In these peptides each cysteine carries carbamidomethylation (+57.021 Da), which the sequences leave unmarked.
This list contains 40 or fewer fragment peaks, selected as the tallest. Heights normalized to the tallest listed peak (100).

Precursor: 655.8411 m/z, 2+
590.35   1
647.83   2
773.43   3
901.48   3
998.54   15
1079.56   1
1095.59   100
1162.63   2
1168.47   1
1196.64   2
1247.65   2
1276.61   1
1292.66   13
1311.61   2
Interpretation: NTPPQGEIWIR (near certain)
Theoretical neutral mass: 1309.6779 Da
Cleavages seen: 5 of 10
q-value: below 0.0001
Order not shown by the fragments: G6-R11
Fragment assignments:
590.35   1 <?>
647.83   2 <?>
773.43   3 <y6>
901.48   3 <y7>
998.54   15 <y8>
1079.56   1 <?>
1095.59   100 <y9>
1162.63   2 <?>
1168.47   1 <?>
1196.64   2 <y10>
1247.65   2 <?>
1276.61   1 <?>
1292.66   13 <?>
1311.61   2 <?>

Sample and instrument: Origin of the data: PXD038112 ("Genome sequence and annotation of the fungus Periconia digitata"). Organism of origin: Periconia digitata. The sample: strain: Y3 (CNCM I-4278); material: mycelium. Proteolytic enzyme: trypsin. Spectra from timsTOF Pro.